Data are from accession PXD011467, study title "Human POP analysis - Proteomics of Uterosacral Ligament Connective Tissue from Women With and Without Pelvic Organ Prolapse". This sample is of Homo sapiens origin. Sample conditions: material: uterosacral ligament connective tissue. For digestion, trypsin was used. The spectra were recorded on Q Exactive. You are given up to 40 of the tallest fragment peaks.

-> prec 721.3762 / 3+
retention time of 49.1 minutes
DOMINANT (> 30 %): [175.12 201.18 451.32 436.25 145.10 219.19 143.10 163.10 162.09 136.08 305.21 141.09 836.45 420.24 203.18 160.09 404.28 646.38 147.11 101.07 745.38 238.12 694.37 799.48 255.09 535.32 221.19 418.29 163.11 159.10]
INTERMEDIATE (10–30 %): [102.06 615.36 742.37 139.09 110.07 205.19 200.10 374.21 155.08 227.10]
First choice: [iTRAQ8plex]-MLTGEVPEQQLEEAQR 55%
Ions assigned: 101.07 -> imm(Q), 102.06 -> imm(E), 175.12 -> y1, 374.21 -> y3, 436.25 -> b1, 745.38 -> y6, 836.45 -> b5